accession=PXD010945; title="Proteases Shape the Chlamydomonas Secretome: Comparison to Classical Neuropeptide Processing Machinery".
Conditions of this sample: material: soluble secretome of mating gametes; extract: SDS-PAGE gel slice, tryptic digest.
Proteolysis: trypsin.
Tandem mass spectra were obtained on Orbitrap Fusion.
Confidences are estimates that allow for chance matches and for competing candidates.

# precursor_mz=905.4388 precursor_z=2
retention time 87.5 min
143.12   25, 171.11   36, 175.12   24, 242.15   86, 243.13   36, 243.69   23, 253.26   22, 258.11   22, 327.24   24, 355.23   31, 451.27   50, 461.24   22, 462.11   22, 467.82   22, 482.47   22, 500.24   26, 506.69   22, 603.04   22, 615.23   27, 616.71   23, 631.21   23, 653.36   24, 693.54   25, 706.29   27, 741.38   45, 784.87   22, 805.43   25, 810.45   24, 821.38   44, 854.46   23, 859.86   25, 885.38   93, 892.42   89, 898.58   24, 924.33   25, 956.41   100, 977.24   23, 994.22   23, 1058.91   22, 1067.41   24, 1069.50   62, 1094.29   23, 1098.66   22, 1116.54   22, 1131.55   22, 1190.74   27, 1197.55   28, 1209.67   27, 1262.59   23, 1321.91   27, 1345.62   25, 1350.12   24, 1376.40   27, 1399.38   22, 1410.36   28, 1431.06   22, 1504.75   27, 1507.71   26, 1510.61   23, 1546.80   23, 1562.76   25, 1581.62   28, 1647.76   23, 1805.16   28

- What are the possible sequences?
  VAALEEQLAGM[+15.9949]DDYLR [confident, 99%]

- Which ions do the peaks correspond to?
  143.12 a2+ | 171.11 b2+ | 175.12 y1+ | 242.15 b3+ | 327.24 a4+ | 355.23 b4+ | 451.27 y3+ | 500.24 int LEEQ | 741.38 b7+ | 784.87 y13++ | 821.38 y7-CH4SO+ | 854.46 b8+ | 885.38 y7+ | 892.42 y8-CH4SO+ | 956.41 y8+ | 1069.50 y9+ | 1197.55 y10+ | 1262.59 y11-CH4SO+

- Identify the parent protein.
  GST N-terminal domain-containing protein (CHLRE_10g456750v5, A8I0K9), residues 123 to 138.

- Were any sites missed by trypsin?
  Zero missed sites.

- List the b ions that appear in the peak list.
  b2, b3, b4, b7 and b8.

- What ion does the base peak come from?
  m/z 956.41 corresponds to y8+, i.e. the last 8 residues (AGMDDYLR), charge 1+.